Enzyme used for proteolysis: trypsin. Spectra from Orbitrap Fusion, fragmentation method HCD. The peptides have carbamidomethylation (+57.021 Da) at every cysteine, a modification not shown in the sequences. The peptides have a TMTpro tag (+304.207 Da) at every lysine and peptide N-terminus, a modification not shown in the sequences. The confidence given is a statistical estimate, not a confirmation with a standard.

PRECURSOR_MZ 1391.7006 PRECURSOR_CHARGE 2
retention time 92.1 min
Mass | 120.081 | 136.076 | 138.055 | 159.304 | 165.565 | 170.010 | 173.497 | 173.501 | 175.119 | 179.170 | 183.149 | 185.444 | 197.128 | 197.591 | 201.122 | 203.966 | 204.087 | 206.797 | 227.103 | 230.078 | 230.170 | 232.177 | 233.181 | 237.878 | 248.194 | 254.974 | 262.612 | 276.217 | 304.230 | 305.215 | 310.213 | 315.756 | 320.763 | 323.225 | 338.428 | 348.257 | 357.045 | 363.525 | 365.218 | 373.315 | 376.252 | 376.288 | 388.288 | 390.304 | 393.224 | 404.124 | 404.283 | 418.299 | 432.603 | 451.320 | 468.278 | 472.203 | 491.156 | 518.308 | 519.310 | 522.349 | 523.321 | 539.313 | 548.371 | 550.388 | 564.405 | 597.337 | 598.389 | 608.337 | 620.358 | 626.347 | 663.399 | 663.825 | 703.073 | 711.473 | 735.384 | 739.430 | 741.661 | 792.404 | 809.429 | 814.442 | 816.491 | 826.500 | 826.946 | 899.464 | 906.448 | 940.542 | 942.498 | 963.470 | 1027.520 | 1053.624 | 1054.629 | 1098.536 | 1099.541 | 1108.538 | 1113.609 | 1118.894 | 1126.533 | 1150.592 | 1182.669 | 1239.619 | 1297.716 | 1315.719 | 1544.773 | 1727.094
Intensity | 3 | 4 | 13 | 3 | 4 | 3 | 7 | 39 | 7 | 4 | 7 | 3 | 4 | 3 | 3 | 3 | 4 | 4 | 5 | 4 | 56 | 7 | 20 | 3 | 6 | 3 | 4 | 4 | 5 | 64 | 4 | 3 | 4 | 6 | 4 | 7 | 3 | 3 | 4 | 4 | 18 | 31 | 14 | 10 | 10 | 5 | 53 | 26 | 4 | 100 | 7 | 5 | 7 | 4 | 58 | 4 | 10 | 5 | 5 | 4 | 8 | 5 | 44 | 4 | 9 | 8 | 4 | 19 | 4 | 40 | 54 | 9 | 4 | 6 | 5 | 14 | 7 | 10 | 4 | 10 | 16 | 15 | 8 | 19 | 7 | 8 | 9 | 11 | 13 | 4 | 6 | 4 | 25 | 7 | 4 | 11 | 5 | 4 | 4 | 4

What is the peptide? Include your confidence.
VDTDGNGYISCNELNDLFK, 0.99

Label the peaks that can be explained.
451.320 y1, 598.389 y2, 711.473 y3, 826.500 y4, 940.542 y5, 1053.624 y6, 1182.669 y7, 404.283 b1, 519.310 b2, 620.358 b3, 735.384 b4, 792.404 b5, 906.448 b6, 963.470 b7, 1126.533 b8, 1239.619 b9, 376.288 a1, 1098.536 a8, 201.122 internal-IS, 230.078 internal-ND, 404.124 internal-CNE, 472.203 internal-ELND, 491.156 internal-SCNE, 120.081 imm F, 136.076 imm Y, 305.215 whole tag, 1054.629 y6+i, 1099.541 a8+i